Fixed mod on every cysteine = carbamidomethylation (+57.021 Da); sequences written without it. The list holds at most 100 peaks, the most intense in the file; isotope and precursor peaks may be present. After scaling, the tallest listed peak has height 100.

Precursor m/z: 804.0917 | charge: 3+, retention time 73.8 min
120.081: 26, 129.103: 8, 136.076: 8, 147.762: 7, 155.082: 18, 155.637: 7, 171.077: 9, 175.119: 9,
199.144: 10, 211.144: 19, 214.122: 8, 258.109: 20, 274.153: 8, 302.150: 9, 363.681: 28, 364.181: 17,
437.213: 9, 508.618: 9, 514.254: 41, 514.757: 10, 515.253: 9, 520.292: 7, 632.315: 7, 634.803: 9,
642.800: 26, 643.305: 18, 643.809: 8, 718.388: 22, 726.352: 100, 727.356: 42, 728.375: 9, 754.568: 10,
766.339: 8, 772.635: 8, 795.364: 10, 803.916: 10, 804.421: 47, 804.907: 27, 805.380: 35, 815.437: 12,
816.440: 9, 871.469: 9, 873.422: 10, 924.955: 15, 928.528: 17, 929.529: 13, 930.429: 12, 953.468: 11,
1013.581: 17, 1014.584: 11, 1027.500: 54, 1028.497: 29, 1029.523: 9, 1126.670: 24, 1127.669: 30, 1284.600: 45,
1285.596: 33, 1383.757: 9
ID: VVPLPGPPGAAGLP(ox)GSPGFPGPQGDR (confidence 40%)
Interpreted peaks: 120.081 -> Imm-F | 155.082 -> int(PG) | 171.077 -> int(P(ox)G) | 175.119 -> y1 | 199.144 -> b2 | 211.144 -> int(PL) | 258.109 -> int(P(ox)GS) | 302.150 -> int(PGF) | 363.681 -> y7^2 | 364.181 -> y7^2 isotope | 437.213 -> y8^2 | 514.254 -> y10^2 | 514.757 -> y10^2 isotope | 642.800 -> y13^2 | 643.305 -> y13^2 isotope | 643.809 -> y13^2 2nd isotope | 726.352 -> y7 | 727.356 -> y7 isotope | 873.422 -> y8 | 930.429 -> y9 | 1013.581 -> b12 | 1014.584 -> b12 isotope | 1027.500 -> y10 | 1028.497 -> y10 isotope | 1126.670 -> b13 | 1127.669 -> b13 isotope | 1284.600 -> y13 | 1285.596 -> y13 isotope | 1383.757 -> b16

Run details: The sample was taken from Mus musculus. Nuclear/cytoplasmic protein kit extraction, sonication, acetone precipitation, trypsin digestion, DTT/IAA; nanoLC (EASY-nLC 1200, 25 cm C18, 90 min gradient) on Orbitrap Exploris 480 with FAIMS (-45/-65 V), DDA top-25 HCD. Experimental condition: material: primary myoblasts; genotype: floxed control (Tnf flox); time: 2 days differentiation; extract: cytoplasmic protein fraction. Proteolytic enzyme: trypsin. Instrument = Orbitrap Exploris 480; fragmentation = HCD.